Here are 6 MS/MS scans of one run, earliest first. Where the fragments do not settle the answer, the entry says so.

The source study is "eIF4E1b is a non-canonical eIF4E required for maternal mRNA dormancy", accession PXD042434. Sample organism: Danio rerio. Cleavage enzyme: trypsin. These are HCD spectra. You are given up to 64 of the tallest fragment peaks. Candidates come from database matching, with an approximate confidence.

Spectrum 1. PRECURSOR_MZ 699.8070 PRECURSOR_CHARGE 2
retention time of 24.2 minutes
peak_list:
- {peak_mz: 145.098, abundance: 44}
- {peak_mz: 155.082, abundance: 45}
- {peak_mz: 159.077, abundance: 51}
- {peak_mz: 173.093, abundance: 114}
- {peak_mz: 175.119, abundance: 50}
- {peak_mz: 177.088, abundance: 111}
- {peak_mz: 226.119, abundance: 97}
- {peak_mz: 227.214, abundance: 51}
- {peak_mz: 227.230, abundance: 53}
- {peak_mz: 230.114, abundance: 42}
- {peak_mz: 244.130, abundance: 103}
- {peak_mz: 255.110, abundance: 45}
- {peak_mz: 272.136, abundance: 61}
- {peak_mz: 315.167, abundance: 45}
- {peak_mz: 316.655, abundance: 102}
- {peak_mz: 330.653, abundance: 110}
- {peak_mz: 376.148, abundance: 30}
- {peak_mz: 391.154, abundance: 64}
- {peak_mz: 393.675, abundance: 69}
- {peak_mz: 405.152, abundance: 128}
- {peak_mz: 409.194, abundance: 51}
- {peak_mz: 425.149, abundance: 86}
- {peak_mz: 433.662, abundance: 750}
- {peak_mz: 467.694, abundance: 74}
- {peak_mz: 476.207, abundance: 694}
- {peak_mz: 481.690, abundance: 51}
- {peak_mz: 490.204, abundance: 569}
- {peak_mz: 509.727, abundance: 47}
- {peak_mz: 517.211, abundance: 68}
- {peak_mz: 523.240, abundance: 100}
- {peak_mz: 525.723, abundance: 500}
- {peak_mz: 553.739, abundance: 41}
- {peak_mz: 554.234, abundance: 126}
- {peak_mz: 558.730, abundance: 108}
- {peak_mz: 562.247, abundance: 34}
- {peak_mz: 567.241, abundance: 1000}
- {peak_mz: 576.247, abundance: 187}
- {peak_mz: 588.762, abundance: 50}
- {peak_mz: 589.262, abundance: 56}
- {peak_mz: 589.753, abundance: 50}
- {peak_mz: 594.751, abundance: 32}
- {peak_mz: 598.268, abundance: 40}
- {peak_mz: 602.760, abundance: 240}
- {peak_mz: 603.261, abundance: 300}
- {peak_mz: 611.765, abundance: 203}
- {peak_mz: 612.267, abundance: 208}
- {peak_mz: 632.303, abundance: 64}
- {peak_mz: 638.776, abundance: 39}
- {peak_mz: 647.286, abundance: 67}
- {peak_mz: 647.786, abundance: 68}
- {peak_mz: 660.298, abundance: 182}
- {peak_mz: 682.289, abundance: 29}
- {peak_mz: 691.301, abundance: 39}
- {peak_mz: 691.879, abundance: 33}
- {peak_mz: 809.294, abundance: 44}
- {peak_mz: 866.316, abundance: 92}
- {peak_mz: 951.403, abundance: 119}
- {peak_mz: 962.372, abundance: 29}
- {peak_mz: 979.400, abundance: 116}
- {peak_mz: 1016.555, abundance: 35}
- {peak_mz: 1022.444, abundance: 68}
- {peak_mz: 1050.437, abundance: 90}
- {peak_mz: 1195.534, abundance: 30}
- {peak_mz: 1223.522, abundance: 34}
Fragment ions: 177.088 (y(2) +AS) | 272.136 (b(2) +DR) | 409.194 (b(3) +H) | 523.240 (b(4) +N) | 660.298 (b(5) +H) | 809.294 (b(6) +C[+45.9877]) | 405.152 (b(6)++) | 866.316 (b(7) +G) | 433.662 (b(7)++) | 979.400 (b(8) +I) | 490.204 (b(8)++) | 1050.437 (b(9) +A) | 525.723 (b(9)++) | 576.247 (b(10)++ +T) | 611.765 (b(11)++ +A) | 647.286 (b(12)++ +A) | 159.077 (y(2)-H2O) | 230.114 (y(3)-H2O) | 255.110 (b(2)-NH3) | 425.149 (b(7)-NH3++) | 962.372 (b(8)-NH3) | 481.690 (b(8)-NH3++) | 517.211 (b(9)-NH3++) | 567.241 (b(10)-H2O++) | 602.760 (b(11)-H2O++) | 638.776 (b(12)-NH3++) | 632.303 (a(5)) | 951.403 (a(8)) | 1022.444 (a(9)) | 145.098 (int(AT-CO)) | 155.082 (int(AT-H2O)) | 173.093 (int(AT)) | 226.119 (int(ATA-H2O)) | 244.130 (int(ATA)) | 315.167 (int(ATAA)) | 603.261 (b(11)-H2O++ 13C) | 612.267 (b(11)++ 13C) | 647.786 (b(12)++ 13C)
Candidate peptides:
#1 DRHNHC[+45.9877]GIATAAS, probability 90%
Organism: Danio rerio

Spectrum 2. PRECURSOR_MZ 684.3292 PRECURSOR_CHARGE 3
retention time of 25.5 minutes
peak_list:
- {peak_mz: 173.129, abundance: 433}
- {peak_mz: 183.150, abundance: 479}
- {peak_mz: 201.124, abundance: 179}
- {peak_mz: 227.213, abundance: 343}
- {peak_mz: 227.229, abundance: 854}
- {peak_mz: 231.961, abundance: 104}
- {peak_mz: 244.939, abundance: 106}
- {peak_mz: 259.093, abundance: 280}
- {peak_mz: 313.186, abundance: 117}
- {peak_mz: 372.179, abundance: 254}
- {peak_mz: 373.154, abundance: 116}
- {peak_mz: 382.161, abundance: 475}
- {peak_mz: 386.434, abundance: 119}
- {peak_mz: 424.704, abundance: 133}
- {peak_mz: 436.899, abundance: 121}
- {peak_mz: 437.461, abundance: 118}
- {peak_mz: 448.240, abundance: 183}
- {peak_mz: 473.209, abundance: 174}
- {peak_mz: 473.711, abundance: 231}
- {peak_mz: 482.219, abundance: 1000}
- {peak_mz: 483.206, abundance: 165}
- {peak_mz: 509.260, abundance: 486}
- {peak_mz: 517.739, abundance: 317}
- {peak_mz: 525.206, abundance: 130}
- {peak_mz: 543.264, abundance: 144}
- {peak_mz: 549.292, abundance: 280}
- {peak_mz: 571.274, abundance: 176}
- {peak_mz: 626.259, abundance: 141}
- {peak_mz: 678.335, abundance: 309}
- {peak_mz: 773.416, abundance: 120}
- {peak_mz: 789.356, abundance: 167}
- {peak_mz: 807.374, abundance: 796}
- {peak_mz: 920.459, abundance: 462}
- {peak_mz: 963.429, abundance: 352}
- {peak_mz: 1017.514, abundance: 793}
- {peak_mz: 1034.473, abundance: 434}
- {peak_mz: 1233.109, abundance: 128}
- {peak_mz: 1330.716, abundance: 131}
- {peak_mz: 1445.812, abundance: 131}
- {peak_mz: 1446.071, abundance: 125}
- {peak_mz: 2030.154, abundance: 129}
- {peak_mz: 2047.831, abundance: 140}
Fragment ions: 448.240 (y(4)) | 549.292 (y(5) +T) | 678.335 (y(6) +E) | 807.374 (y(7) +E) | 920.459 (y(8) +I) | 1017.514 (y(9) +P) | 509.260 (y(9)++) | 201.124 (b(2) +SL) | 424.704 (b(8)++) | 963.429 (b(9) +D) | 482.219 (b(9)++) | 1034.473 (b(10) +A) | 517.739 (b(10)++) | 789.356 (y(7)-H2O) | 473.209 (b(9)-H2O++) | 473.711 (b(9)-NH3++) | 173.129 (a(2)) | 259.093 (int(EE)) | 372.179 (int(IEE))
Candidate peptides:
#1 SLHTHTNGDAPIEETTAEK, probability 99%
Formula: C85H135N25O34; Calculated monoisotopic mass: 2049.9603 Da; Matched intensity: 61%; Organism: Danio rerio; Order not shown by the fragments: S1-L2, H3-G8, T16-K19

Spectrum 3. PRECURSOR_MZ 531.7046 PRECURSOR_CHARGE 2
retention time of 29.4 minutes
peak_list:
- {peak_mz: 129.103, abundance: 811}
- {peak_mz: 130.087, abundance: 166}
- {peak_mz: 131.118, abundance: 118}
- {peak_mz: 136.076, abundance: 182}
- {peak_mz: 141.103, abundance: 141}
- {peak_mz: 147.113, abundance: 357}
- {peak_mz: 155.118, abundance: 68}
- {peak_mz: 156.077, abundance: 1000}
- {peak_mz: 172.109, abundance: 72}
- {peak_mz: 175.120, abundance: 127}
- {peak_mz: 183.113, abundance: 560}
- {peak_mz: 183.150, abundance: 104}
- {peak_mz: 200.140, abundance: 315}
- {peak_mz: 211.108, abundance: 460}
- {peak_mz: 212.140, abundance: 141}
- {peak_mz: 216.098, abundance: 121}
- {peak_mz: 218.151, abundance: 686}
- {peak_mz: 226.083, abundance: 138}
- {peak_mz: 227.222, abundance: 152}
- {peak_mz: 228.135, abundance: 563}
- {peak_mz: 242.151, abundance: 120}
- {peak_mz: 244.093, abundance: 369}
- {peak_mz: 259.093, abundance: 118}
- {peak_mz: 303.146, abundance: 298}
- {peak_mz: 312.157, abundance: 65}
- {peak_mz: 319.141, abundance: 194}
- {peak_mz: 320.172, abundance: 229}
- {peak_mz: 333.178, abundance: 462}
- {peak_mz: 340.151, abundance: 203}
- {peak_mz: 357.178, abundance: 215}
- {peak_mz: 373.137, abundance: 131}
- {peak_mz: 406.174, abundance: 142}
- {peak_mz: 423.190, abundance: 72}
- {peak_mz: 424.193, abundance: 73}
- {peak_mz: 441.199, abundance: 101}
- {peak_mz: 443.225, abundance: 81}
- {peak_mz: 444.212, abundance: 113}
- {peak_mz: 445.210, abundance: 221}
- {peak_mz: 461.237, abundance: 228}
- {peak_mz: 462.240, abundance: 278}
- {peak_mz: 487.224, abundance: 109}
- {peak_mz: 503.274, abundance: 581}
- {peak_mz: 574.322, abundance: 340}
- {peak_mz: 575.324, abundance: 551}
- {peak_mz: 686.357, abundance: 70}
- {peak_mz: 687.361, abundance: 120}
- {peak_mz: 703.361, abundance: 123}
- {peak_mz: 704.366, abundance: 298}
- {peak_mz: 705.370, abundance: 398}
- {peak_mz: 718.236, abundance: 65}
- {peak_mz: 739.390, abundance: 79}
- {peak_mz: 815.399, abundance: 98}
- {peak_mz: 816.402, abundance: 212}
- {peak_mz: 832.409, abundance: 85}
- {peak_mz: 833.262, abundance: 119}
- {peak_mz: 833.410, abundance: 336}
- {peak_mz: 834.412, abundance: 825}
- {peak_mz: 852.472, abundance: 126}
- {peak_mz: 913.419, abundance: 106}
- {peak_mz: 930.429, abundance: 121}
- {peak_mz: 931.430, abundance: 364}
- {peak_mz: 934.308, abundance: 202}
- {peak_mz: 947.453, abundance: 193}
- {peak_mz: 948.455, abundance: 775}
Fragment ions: 156.077 (y(1) +H) | 319.141 (y(2) +Y) | 406.174 (y(3) +S) | 718.236 (y(5) +C[+45.9877]Y) | 833.262 (y(6) +D) | 934.308 (y(7) +T) | 212.140 (b(2)-H2O) | 136.076 (Y immonium)
Candidate peptides:
#1 KTDC[+45.9877]YSYH, probability 90%
Organism: Danio rerio

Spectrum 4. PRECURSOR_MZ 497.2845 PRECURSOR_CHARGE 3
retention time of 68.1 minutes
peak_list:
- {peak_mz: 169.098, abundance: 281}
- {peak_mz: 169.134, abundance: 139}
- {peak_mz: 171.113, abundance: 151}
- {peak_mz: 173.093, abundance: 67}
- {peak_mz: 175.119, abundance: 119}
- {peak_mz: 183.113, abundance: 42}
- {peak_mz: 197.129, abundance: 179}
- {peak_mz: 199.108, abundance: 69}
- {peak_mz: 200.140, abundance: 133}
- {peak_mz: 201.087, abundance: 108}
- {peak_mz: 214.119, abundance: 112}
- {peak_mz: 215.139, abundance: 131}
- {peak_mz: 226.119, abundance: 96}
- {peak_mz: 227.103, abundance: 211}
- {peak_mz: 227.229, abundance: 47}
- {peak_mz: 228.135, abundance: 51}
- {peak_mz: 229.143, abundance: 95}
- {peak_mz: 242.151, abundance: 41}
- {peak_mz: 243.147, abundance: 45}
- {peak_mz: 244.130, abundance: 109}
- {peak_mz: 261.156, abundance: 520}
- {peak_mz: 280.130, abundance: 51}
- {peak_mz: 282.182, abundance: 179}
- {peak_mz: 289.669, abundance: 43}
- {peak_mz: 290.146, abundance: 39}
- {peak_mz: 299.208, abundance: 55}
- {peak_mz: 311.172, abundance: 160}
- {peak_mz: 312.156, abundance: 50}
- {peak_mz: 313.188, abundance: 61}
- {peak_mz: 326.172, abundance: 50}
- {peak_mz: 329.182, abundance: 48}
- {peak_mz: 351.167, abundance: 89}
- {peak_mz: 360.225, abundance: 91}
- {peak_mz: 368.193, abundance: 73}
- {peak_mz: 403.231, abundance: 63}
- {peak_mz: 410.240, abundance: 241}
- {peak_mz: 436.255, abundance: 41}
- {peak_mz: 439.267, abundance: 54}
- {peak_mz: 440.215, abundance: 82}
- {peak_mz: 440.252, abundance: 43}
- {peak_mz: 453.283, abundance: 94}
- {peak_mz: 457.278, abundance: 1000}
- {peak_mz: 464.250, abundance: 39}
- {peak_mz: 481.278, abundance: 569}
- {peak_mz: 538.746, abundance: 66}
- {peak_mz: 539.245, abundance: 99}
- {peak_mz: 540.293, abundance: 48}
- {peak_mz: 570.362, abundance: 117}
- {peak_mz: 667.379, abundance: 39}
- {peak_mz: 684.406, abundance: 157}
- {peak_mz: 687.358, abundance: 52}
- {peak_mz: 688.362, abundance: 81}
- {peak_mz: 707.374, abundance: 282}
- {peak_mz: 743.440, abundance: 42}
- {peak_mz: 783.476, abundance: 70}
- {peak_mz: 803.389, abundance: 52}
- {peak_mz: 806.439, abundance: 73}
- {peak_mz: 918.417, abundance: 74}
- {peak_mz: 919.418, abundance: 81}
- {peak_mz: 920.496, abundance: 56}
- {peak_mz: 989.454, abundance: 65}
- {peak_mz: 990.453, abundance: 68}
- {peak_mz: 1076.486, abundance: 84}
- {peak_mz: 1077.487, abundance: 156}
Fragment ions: 261.156 (y(2) +NK) | 360.225 (y(3) +V) | 457.278 (y(4) +P) | 229.143 (y(4)++) | 570.362 (y(5) +I) | 684.406 (y(6) +N) | 783.476 (y(7) +V) | 169.098 (b(2) +PA) | 282.182 (b(3) +I) | 410.240 (b(4) +Q) | 481.278 (b(5) +A) | 707.374 (b(7) +PE) | 806.439 (b(8) +V) | 243.147 (y(2)-H2O) | 244.130 (y(2)-NH3) | 439.267 (y(4)-H2O) | 440.252 (y(4)-NH3) | 667.379 (y(6)-NH3) | 464.250 (b(5)-NH3) | 453.283 (a(5)) | 169.134 (int(PV-CO)) | 197.129 (int(PV)) | 199.108 (int(PE-CO)) | 200.140 (int(NI-CO)) | 214.119 (int(VN)) | 227.103 (int(PE)) | 228.135 (int(NI)) | 242.151 (int(IQ)) | 311.172 (int(PVN)) | 313.188 (int(AIQ)) | 326.172 (int(PEV)) | 440.215 (int(PEVN))
Candidate peptides:
#1 PAIQAPEVNIPVNK, probability 99%
Formula: C67H112N18O20; Calculated monoisotopic mass: 1488.8300 Da; Matched intensity: 70%; Organism: Danio rerio; Order not shown by the fragments: P1-A2, P6-E7, N13-K14

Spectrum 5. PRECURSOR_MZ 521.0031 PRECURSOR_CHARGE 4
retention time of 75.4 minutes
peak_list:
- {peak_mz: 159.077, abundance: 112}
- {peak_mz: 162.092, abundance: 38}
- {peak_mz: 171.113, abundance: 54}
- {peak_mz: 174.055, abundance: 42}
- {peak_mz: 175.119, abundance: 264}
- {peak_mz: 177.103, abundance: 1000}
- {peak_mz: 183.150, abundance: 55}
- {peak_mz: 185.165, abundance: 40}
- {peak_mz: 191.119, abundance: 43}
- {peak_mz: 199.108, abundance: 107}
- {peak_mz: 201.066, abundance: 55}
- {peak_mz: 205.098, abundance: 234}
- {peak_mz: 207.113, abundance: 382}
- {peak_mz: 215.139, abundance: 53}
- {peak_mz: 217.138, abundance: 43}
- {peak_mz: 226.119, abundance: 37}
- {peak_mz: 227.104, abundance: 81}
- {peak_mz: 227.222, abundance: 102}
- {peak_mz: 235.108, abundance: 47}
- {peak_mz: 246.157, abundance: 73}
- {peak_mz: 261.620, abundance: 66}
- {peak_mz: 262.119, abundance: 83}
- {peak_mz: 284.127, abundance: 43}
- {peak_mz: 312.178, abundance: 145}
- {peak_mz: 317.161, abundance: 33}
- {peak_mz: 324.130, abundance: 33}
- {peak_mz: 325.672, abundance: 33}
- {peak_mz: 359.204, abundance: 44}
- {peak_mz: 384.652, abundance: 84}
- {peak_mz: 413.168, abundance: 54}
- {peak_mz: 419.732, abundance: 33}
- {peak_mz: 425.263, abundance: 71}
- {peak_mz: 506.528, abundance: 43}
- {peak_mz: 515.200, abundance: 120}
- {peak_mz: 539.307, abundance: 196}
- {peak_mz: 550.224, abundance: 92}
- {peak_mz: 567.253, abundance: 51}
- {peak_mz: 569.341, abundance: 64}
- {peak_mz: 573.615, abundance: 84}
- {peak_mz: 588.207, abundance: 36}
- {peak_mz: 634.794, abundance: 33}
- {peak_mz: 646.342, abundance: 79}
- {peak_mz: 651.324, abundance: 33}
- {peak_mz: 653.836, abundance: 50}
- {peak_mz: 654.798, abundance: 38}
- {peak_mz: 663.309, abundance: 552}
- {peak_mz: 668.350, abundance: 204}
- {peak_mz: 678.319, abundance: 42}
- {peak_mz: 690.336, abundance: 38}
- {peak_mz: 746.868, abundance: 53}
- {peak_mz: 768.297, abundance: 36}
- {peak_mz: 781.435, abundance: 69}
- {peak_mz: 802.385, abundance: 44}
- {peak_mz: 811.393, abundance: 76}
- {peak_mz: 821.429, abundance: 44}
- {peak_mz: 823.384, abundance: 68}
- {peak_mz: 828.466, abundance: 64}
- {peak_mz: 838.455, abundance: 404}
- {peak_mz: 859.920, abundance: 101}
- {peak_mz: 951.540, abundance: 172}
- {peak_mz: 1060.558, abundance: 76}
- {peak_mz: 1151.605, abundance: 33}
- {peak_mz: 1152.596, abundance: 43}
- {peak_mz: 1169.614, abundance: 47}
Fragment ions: 175.119 (y(1) +R) | 312.178 (y(2) +H) | 425.263 (y(3) +I) | 539.307 (y(4) +N) | 668.350 (y(5) +E) | 781.435 (y(6) +L) | 838.455 (y(7) +G) | 419.732 (y(7)++) | 951.540 (y(8) +L) | 1169.614 (y(9) +W[Dioxidation]) | 653.836 (y(10)++ +H) | 746.868 (y(12)++ +GE) | 811.393 (y(13)++ +E) | 859.920 (y(14)++ +P) | 573.615 (y(14)+++) | 205.098 (b(2) +GF) | 262.119 (b(3) +G) | 651.324 (y(5)-NH3) | 325.672 (y(5)-H2O++) | 821.429 (y(7)-NH3) | 1151.605 (y(9)-H2O) | 802.385 (y(13)-H2O++) | 177.103 (a(2)) | 159.077 (int(GT)) | 171.113 (int(LG)) | 199.108 (int(TP)) | 227.104 (int(PE)) | 284.127 (int(PEG)) | 324.130 (int(GEH)) | 413.168 (int(PEGE)) | 550.224 (int(PEGEH)) | 768.297 (int(PEGEHW[Dioxidation]))
Candidate peptides:
#1 GFGTPEGEHW[Dioxidation]LGLENIHR, probability 90%
Formula: C92H133N27O29; Calculated monoisotopic mass: 2079.9763 Da; Matched intensity: 61%; Organism: Danio rerio; Order not shown by the fragments: G1-F2, G7-E8

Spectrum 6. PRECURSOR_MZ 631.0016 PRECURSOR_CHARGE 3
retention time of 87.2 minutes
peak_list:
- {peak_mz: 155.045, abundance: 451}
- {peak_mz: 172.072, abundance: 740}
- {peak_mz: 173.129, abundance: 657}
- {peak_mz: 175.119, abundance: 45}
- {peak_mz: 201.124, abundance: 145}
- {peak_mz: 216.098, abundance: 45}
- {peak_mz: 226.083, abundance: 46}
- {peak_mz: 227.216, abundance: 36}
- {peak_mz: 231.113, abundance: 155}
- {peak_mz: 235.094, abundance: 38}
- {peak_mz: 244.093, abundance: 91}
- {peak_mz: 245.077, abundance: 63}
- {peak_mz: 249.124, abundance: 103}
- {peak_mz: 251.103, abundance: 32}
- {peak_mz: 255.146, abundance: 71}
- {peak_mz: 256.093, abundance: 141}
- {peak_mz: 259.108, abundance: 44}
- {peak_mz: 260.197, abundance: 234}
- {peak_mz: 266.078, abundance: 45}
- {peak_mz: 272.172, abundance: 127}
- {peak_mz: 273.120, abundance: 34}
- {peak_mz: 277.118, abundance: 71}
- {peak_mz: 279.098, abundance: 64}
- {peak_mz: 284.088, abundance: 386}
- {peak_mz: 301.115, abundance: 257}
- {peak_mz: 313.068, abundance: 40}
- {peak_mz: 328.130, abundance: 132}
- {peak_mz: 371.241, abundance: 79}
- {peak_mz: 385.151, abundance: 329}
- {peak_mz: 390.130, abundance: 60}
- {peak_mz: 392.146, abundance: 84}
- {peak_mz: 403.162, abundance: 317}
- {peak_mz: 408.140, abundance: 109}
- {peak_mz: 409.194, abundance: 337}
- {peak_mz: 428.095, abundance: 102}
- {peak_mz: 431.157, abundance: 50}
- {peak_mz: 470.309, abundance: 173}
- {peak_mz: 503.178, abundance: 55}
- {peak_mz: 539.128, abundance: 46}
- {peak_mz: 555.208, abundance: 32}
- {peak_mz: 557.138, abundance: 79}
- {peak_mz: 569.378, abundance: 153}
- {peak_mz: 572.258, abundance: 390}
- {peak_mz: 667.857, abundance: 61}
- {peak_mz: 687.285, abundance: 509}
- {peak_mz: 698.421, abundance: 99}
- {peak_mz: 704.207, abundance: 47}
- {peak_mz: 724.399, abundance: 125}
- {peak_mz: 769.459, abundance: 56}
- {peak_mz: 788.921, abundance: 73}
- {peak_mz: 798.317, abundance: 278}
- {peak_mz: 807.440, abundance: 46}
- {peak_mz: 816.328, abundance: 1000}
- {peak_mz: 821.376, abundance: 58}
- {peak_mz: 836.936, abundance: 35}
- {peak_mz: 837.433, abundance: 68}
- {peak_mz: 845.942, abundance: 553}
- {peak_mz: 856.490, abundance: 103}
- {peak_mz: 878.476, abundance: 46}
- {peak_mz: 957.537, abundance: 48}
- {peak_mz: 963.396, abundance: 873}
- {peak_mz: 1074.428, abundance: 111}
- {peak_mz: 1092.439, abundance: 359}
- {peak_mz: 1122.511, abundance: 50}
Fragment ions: -
Candidate peptides: unknown